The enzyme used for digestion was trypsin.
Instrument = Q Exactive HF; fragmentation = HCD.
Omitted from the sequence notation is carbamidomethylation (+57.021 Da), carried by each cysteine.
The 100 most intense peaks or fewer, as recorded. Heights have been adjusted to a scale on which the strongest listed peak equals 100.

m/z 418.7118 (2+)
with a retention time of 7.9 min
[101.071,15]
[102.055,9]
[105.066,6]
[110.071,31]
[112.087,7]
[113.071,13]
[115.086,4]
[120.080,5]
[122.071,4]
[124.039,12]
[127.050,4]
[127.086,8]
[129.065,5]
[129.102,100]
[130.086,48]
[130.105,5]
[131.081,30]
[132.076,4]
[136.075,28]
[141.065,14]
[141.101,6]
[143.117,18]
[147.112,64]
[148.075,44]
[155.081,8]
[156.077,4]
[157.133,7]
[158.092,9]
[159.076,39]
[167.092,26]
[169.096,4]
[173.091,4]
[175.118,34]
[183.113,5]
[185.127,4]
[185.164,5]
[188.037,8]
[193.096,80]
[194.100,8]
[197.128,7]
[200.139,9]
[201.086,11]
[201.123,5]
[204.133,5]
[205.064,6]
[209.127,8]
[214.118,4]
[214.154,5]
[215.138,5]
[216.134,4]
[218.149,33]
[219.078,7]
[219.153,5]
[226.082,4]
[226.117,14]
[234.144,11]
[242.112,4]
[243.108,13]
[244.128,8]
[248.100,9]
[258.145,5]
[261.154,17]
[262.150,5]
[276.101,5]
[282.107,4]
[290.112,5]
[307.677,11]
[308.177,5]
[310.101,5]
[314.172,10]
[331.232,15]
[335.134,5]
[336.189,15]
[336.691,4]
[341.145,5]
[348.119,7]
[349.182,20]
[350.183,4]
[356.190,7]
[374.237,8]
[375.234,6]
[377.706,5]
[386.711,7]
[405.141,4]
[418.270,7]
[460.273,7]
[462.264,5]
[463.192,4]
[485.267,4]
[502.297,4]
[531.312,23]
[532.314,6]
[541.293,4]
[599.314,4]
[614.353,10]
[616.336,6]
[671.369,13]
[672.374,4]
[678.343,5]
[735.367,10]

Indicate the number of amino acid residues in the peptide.
Its length is 8 residues.

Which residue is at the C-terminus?
Lysine, i.e. K.

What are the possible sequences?
TGM[+15.9949]AEIAK (0.99)

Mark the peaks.
102.055 immonium E, 129.102 y1-H2O, 130.086 y1-NH3, 130.105 y1-H2O 13C, 131.081 a2, 141.065 b2-H2O, 147.112 y1, 159.076 b2, 200.139 y2-H2O, 201.123 y2-NH3, 218.149 y2, 219.153 y2 13C, 242.112 b3-CH4SO, 276.101 internal GM[+15.9949]A, 314.172 internal AEI, 331.232 y3, 348.119 internal M[+15.9949]AE, 386.711 prec-CH4SO^2+, 405.141 internal GM[+15.9949]AE, 460.273 y4, 531.312 y5, 532.314 y5 13C, 671.369 y7-CH4SO, 672.374 y7-CH4SO 13C, 678.343 y6, 735.367 y7

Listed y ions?
y1, y2, y3, y4, y5, y6 and y7.